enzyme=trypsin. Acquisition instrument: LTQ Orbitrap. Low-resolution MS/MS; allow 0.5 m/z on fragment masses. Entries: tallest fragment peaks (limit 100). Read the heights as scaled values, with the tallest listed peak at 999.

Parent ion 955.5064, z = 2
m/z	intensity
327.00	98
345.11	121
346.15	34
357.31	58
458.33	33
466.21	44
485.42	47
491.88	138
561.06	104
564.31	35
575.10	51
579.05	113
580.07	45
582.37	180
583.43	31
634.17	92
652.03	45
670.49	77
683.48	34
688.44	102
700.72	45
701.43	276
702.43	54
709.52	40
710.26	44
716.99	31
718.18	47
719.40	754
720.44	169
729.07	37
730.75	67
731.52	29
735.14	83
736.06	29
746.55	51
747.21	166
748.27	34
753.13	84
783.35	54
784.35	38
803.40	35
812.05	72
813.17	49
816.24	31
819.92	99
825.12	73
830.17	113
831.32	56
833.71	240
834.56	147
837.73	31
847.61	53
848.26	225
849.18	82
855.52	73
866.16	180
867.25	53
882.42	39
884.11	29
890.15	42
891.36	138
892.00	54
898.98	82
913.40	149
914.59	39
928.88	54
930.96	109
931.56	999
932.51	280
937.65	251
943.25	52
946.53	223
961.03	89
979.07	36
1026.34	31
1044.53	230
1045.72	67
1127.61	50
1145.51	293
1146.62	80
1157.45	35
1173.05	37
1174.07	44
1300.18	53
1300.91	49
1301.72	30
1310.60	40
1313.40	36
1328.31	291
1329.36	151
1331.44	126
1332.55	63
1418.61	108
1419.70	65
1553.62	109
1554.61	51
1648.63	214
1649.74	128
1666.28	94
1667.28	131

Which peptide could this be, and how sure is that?
(ac)-ASSGFSWTLPDHPKLPK (confidence 99%)

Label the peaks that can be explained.
327.00 [b4-H2O]; 345.11 [b4]; 357.31 [y3]; 466.21 [y8^2+]; 485.42 [y4]; 561.06 [b6-H2O]; 579.05 [b6]; 580.07 [b6 M+1]; 582.37 [y5]; 583.43 [y5 M+1]; 701.43 [y6-H2O]; 719.40 [y6]; 720.44 [y6 M+1]; 747.21 [b7-H2O]; 748.27 [b7-H2O M+1]; 783.35 [y13^2+]; 812.05 [y14^2+]; 848.26 [b8-H2O]; 849.18 [b8-H2O M+1]; 855.52 [y15^2+]; 866.16 [b8]; 867.25 [b8 M+1]; 898.98 [y16^2+]; 913.40 [y8-H2O]; 914.59 [y8-H2O M+1]; 931.56 [y8]; 932.51 [y8 M+1]; 946.53 [precursor-H2O^2+]; 1044.53 [y9]; 1045.72 [y9 M+1]; 1127.61 [y10-H2O]; 1145.51 [y10]; 1146.62 [y10 M+1]; 1310.60 [b12-H2O]; 1328.31 [b12]; 1329.36 [b12 M+1]; 1331.44 [y11]; 1332.55 [y11 M+1]; 1418.61 [y12]; 1419.70 [y12 M+1]; 1553.62 [b14]; 1554.61 [b14 M+1]; 1648.63 [b15-H2O]

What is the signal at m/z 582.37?
m/z 582.37 is due to y5, that is, the last 5 residues (PKLPK), charge 1+.